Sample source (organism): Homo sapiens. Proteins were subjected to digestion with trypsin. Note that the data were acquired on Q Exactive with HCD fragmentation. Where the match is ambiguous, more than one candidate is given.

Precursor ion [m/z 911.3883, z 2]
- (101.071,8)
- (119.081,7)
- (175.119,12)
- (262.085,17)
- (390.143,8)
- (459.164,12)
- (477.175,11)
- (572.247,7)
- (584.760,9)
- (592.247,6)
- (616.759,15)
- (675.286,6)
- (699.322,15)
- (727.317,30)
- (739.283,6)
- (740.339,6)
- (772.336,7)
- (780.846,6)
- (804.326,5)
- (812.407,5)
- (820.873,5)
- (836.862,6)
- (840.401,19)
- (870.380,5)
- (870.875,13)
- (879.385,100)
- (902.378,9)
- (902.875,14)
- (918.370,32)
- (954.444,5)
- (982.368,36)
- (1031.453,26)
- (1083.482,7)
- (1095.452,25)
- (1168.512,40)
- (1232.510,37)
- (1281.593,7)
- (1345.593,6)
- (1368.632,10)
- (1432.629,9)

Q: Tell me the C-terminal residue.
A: R, that is, arginine.

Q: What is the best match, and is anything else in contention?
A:
  TC[Carbamidomethyl]QSLHINEM[Oxidation]C[Carbamidomethyl]QER (prob. 0.99)

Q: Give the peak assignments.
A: 101.071 -> immonium Q | 175.119 -> y1 | 262.085 -> b2 | 390.143 -> b3 | 459.164 -> b4-18 | 477.175 -> b4 | 572.247 -> b5-18 | 584.760 -> y9-64^2+ | 592.247 -> y4 | 616.759 -> y9^2+ | 675.286 -> y5-64 | 699.322 -> a6 | 727.317 -> b6 | 739.283 -> y5 | 772.336 -> y12-17^2+ | 780.846 -> y12^2+ | 804.326 -> y6-64 | 812.407 -> a7 | 840.401 -> b7 | 879.385 -> p-64^2+ | 902.378 -> p-18^2+ | 902.875 -> p-17^2+ | 918.370 -> y7-64 | 954.444 -> b8 | 982.368 -> y7 | 1031.453 -> y8-64 | 1083.482 -> b9 | 1095.452 -> y8 | 1168.512 -> y9-64 | 1232.510 -> y9 | 1281.593 -> y10-64 | 1345.593 -> y10 | 1368.632 -> y11-64 | 1432.629 -> y11

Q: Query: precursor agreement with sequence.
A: By calculation the m/z is 911.3875, which means an error of +0.9 ppm.

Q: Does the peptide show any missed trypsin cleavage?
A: Count: 0.

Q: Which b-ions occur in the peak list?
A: b2, b3, b4, b6, b7, b8 and b9.

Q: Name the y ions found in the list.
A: y1, y4, y5, y7, y8, y9, y10, y11 and y12.